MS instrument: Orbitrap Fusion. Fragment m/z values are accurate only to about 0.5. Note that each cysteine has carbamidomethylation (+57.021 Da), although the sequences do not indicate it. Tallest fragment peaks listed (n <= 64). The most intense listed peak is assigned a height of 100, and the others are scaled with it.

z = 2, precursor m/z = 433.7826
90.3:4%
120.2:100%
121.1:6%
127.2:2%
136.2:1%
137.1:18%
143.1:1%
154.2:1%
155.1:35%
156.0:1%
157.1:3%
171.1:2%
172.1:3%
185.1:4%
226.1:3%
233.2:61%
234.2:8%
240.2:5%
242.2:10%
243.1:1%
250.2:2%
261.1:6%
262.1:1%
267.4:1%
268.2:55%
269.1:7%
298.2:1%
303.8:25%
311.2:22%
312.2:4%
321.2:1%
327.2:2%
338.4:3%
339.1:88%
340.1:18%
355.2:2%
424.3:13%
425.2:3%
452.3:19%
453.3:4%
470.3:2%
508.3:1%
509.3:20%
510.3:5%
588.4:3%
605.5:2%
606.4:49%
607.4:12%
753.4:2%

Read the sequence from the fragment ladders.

Taking the precursor at m/z 433.7826 with its charge of 2+, we get a neutral mass of 865.551 Da.

y ladder as read from the C-terminus, with water plus a proton (19.018) as the base:
y? 155.1: +136.1 = an unassigned stretch
y? 268.2: +113.1 = L/I
y? 339.1: +70.9 = A
y? 452.3: +113.2 = L/I
y? 509.3: +57.0 = G
y? 606.4: +97.1 = P
Going from the last y ion to the whole peptide (MH+): 260.2 = possibly E + M, or F + L/I, or L/I + M(+15.99), or P + Y

Together the steps give (260.2 Da)PGLAL(136.1 Da), with each open stretch written as its mass. Any L could be I.

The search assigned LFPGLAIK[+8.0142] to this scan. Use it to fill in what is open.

260.2 Da is LF, whose residues add up to 260.152.
136.1 Da is K[+8.0142], whose residues add up to 136.109.
Whole peptide: calculated 865.552 Da, measured 865.551.

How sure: 99%
Identified fragments: 120.2 imm F | 137.1 y1-H2O | 155.1 y1 | 233.2 a2 | 250.2 y2-H2O | 261.1 b2 | 268.2 y2 | 303.8 y6++ | 339.1 y3 | 452.3 y4 | 453.3 y4 13C | 509.3 y5 | 588.4 y6-H2O | 606.4 y6 | 607.4 y6 13C